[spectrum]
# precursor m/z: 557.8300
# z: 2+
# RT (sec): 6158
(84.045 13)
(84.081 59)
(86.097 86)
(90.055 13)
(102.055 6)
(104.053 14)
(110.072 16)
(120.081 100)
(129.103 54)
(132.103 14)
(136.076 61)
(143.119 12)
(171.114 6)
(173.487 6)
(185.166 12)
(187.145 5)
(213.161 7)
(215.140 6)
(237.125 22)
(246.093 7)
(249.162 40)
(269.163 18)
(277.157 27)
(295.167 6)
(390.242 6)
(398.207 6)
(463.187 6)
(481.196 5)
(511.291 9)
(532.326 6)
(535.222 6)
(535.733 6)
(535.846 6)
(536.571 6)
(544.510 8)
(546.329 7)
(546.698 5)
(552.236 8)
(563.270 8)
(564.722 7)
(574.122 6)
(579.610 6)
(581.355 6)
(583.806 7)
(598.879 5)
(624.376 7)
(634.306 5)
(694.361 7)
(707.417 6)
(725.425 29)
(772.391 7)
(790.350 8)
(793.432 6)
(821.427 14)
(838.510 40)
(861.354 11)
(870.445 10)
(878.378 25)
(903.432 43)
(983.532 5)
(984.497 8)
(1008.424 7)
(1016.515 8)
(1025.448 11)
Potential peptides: {"YLITLLEHL": "99%"}
Modified residues: none
Molecular formula: C54H87N11O14
Theoretical neutral mass: 1113.6434 Da
Precursor error: +1.8 ppm
Share of listed intensity explained: 38%
Bonds covered: 7 of 8
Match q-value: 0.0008
Protein match: Mitotic checkpoint serine/threonine-protein kinase BUB1 (BUB1, O43683)
Organism: Homo sapiens
Neutral mass: 1113.645 Da
Stretches of unproven order: Y1-L2
Assignments:
* 132.103 = y1
* 269.163 = y2
* 398.207 = y3
* 511.291 = y4
* 624.376 = y5
* 725.425 = y6
* 838.510 = y7
* 277.157 = b2
* 390.242 = b3
* 707.417 = y6-H2O
* 249.162 = a2
* 84.045 = imm(E-H2O)
* 86.097 = imm(L/I)
* 102.055 = imm(E)
* 110.072 = imm(H)
* 136.076 = imm(Y)

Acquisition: Organism of origin: Homo sapiens. Sample details: run type: fraction series; strain: SK-N-MC expressing HLA-A*02:01; material: cells; health: Ewing sarcoma; treatment: interferon gamma; dose: 100 IU/mL; time: 24 h; extract: HLA class I peptides (bb7.2 immunoprecipitation); fraction: 5. The peptides went into the measurement without being digested by a protease. Measured on Orbitrap Fusion (HCD).